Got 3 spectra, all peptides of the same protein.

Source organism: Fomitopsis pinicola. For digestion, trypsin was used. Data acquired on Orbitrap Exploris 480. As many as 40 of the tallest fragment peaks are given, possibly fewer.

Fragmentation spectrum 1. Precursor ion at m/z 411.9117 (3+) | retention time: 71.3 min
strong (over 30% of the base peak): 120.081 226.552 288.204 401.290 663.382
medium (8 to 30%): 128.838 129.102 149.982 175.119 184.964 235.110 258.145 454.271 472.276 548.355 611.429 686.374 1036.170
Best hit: KETLVDFLIR (near certain, 99%)
Explained peaks: 120.08 (immonium F); 175.12 (y1); 258.15 (b2); 288.20 (y2); 401.29 (y3); 454.27 (b4-H2O); 472.28 (b4); 548.36 (y4); 663.38 (y5); 686.37 (b6)

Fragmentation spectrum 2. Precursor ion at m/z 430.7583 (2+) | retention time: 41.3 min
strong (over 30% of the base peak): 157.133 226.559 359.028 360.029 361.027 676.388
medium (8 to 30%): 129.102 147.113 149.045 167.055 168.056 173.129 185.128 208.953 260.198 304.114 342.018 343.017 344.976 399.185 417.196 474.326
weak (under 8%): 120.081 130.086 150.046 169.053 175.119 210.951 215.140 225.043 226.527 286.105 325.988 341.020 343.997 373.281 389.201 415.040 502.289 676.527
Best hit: AISDTLLK (near certain, 99%)
Explained peaks: 129.10 (y1-H2O); 130.09 (y1-NH3); 147.11 (y1); 157.13 (a2); 185.13 (b2); 260.20 (y2); 286.11 (SDT-H2O internal); 304.11 (SDT internal); 373.28 (y3); 417.20 (ISDT internal); 474.33 (y4); 676.39 (y6)

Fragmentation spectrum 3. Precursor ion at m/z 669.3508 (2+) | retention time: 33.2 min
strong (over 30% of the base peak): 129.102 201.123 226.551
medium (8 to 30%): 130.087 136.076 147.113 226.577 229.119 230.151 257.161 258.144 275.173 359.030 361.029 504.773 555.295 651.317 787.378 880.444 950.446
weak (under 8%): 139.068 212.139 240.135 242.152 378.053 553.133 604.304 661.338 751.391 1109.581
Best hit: DLTKEEAYIQK (near certain, 99%)
Explained peaks: 129.10 (y1-H2O); 130.09 (y1-NH3); 136.08 (immonium Y); 147.11 (y1); 201.12 (a2); 212.14 (TK-H2O internal); 229.12 (b2); 230.15 (TK internal); 242.15 (IQ internal); 257.16 (y2-H2O); 258.14 (y2-NH3); 275.17 (y2); 504.77 (y8^2); 555.30 (y9^2); 751.39 (y6); 787.38 (b7); 880.44 (y7); 950.45 (b8); 1109.58 (y9)

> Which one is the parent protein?
ATP citrate synthase (FOMPIDRAFT_1056543, S8DIY9, Fomitopsis schrenkii).

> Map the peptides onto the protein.
AISDTLLK (179-186), KETLVDFLIR (193-202), DLTKEEAYIQK (294-304).

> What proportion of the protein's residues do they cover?
29 of 366 residues, which is 8%.